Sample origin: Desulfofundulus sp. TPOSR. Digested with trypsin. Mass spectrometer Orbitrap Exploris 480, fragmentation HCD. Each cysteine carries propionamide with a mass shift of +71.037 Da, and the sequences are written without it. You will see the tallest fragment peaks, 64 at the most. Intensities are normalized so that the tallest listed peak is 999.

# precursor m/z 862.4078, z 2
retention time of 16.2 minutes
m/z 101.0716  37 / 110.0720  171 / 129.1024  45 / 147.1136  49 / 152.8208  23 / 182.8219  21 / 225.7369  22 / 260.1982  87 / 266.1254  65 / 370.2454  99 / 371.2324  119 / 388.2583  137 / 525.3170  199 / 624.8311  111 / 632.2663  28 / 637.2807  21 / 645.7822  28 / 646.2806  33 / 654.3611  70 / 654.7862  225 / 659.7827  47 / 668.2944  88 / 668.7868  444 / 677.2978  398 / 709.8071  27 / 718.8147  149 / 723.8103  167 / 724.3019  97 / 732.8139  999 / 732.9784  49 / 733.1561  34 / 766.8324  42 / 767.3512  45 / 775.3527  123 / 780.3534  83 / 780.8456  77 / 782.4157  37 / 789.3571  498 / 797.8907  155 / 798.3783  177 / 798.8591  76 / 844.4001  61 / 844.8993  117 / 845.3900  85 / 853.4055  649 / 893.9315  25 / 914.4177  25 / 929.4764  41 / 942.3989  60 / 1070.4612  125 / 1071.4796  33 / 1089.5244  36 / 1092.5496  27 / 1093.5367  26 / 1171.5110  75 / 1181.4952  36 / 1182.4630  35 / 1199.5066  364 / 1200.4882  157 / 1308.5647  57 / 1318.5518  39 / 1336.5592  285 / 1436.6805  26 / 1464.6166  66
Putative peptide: EGSSDRYFQEHQLK (high, 99%)
Elemental formula: C74H110N22O26; Theoretical neutral mass: 1722.7962 Da; Precursor error: +2.8 ppm; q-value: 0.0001; Source protein: Inosine-5'-monophosphate dehydrogenase (guaB, A0A1M6CIL3); Observed mass: 1722.801 Da; Residues the ladder does not order: G2-D5, Y7-F8
Explained peaks: 101.0716 imm Q | 110.0720 imm H | 129.1024 y_1-18 | 147.1136 y_1 | 260.1982 y_2 | 266.1254 internal-HQ | 370.2454 y_3-18 | 371.2324 y_3-17 | 388.2583 y_3 | 525.3170 y_4 | 624.8311 y_9(2+) | 632.2663 b_6 | 654.3611 y_5 | 659.7827 b_11-18(2+) | 668.7868 b_11(2+) | 723.8103 b_12-18(2+) | 724.3019 b_12-17(2+) | 732.8139 b_12(2+) | 780.3534 b_13-18(2+) | 780.8456 b_13-17(2+) | 782.4157 y_6 | 789.3571 b_13(2+) | 797.8907 y_13(2+) | 853.4055 precursor-18(2+) | 942.3989 b_8 | 1070.4612 b_9 | 1092.5496 y_8 | 1171.5110 a_10 | 1181.4952 b_10-18 | 1182.4630 b_10-17 | 1199.5066 b_10 | 1308.5647 a_11 | 1318.5518 b_11-18 | 1336.5592 b_11 | 1464.6166 b_12